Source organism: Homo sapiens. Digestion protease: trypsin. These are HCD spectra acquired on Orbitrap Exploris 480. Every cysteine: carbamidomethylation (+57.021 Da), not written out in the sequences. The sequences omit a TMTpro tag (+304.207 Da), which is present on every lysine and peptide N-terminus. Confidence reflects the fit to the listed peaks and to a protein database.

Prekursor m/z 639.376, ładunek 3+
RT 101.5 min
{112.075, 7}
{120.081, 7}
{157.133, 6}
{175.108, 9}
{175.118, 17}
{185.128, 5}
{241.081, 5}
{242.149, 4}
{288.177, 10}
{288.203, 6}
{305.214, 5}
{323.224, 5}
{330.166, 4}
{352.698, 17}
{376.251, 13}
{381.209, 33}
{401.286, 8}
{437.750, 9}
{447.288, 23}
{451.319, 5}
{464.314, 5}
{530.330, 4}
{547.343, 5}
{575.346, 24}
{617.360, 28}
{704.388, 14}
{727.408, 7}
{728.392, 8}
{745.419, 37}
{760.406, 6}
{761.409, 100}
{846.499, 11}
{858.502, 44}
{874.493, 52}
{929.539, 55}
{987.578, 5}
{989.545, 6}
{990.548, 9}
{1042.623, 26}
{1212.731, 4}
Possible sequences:
1. AAQEGLLALQSELLR, firm
Modifications: only the fixed ones
Chemical formula: C78[13C]7H147N21[15N]2O26
Protein: Lipopolysaccharide-binding protein (LBP, P18428)
Residues: 42-56
Taxon: Homo sapiens
Observed mass: 1915.106 Da
Fragment annotation:
mz,ion
761.409,b5+
929.539,y8+
874.493,b6+
858.502,y7+
745.419,y6+
617.360,y5+
1042.623,y9+
575.346,b3+
447.288,b2+
175.118,y1+
704.388,b4+
376.251,b1+
846.499,a6+
401.286,y3+
728.392,y6-NH3+
727.408,y6-H2O+
288.203,y2+
157.133,int LA-CO
305.214,intact tag
185.128,int LA
987.578,b7+
1212.731,y11+
530.330,y4+
330.166,int SEL
242.149,int LQ